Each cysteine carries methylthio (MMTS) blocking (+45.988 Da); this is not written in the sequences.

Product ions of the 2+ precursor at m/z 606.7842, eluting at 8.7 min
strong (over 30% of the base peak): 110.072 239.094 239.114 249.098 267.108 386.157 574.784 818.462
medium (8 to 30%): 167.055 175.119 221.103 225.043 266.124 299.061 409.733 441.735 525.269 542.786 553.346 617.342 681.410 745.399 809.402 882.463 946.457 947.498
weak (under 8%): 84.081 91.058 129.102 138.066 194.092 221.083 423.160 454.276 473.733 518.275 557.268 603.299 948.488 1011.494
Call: HEHQVM(ox)LM(ox)R - probable, 90%
Modified residues: oxidation on M6 and oxidation on M8; Formula: C49H81N17O15S2; Calculated monoisotopic mass: 1211.5539 Da; Mass error: -0.1 ppm; Backbone bonds with an ion: 3 of 8; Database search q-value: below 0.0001; Protein's organism: Homo sapiens; Neutral mass: 1211.554 Da; Residues the ladder does not order: H1-E2, Q4-M8
Fragment ions: y1 175.119; y6 809.402; y7 946.457; y7²⁺ 473.733; b2 267.108; y4-CH4SO 518.275; y5-CH4SO 617.342; y6-CH4SO 745.399; y7-CH4SO 882.463; y7-CH4SO²⁺ 441.735; b2-H2O 249.098; b3-H2O 386.157; a2 239.114; precursor-CH4SO²⁺ 574.784; int(HQ) 266.124; immonium H 110.072

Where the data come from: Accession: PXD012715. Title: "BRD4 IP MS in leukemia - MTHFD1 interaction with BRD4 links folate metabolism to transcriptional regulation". This sample is of Homo sapiens origin. Recorded for this sample: material: nuclear extract of leukemia cells; extract: BRD4 immunopurification, on-bead digest. Protease for the digest: trypsin. Run on Q Exactive, fragmented with HCD.